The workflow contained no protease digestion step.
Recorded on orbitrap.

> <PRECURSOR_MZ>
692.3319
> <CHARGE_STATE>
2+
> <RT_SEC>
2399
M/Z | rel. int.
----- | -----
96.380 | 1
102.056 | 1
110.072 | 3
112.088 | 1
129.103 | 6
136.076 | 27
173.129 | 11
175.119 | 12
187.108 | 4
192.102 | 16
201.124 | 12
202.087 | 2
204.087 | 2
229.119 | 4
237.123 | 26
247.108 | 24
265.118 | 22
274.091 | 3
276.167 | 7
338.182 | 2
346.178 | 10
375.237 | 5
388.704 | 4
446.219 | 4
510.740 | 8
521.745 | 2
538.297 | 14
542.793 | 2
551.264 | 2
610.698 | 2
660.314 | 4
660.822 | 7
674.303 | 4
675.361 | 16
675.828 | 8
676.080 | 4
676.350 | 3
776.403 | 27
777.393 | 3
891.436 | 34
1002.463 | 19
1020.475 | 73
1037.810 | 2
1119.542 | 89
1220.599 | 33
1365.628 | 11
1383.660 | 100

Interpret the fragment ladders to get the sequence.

Charge 2+ and m/z 692.3319 put the neutral mass of the precursor at 1382.649 Da.

In the y series, reading runs from the C-terminus and begins at water plus a proton (19.018):
y1 175.119: +156.101 = R
y2 276.167: +101.048 = T
y3 375.237: +99.070 = V
y4 538.297: +163.060 = Y
y5 675.361: +137.064 = H
y6 776.403: +101.042 = T
y7 891.436: +115.033 = D
y8 1020.475: +129.039 = E
y9 1119.542: +99.067 = V
y10 1220.599: +101.057 = T
Whole peptide (MH+) minus the last y ion: 163.06 = Y

This spectrum was matched to YTVEDTHYVTR, which has a computed mass of 1382.647 Da.

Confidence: firm
Ion assignments: 102.056 [Imm-E] | 110.072 [Imm-H] | 112.088 [Imm-R-17] | 136.076 [Imm-Y] | 173.129 [int TV-28] | 175.119 [y1] | 201.124 [int TV] | 229.119 [int VE] | 237.123 [a2] | 247.108 [b2-18] | 265.118 [b2] | 276.167 [y2] | 338.182 [y5^2] | 346.178 [b3-18] | 375.237 [y3] | 388.704 [y6^2] | 446.219 [y7^2] | 510.740 [y8^2] | 538.297 [y4] | 551.264 [y9-18^2] | 675.361 [y5] | 776.403 [y6] | 891.436 [y7] | 1002.463 [y8-18] | 1020.475 [y8] | 1119.542 [y9] | 1220.599 [y10] | 1383.660 [parent]